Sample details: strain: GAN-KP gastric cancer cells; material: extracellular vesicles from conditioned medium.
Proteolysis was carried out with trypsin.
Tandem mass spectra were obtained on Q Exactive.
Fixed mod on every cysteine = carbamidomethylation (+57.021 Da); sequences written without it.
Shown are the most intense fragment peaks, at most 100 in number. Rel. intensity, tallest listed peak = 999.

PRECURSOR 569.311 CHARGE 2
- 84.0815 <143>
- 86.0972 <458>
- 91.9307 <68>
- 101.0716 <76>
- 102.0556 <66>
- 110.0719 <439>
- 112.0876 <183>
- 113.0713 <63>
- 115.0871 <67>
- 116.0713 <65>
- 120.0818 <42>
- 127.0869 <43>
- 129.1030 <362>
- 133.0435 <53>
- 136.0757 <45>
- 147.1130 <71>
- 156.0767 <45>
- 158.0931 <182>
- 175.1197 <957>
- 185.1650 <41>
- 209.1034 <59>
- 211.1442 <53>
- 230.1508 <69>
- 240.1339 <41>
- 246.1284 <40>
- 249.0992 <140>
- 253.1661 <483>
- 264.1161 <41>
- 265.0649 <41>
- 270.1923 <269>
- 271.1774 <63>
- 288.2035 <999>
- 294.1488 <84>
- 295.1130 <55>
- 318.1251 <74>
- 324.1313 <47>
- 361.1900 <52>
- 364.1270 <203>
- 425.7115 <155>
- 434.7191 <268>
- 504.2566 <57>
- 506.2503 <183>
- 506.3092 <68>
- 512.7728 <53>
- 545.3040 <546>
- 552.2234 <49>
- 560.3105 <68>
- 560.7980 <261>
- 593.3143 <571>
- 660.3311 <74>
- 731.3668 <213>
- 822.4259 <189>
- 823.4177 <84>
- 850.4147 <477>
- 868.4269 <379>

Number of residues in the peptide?
It has 9 residues.

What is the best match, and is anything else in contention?
#1 LRHADQEIR | firm

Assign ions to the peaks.
86.0972,imm L/I
101.0716,imm Q
102.0556,imm E
110.0719,imm H
112.0876,imm R-NH3
158.0931,y1-NH3
175.1197,y1
209.1034,int. HA
253.1661,b2-NH3
270.1923,b2
271.1774,y2-NH3
288.2035,y2
324.1313,int. HAD
361.1900,b6^2+
425.7115,b7^2+
434.7191,y7^2+
504.2566,y8-NH3^2+
512.7728,y8^2+
545.3040,y4
560.3105,precursor-H2O^2+
560.7980,precursor-NH3^2+
593.3143,b5
660.3311,y5
731.3668,y6
822.4259,a7
850.4147,b7
868.4269,y7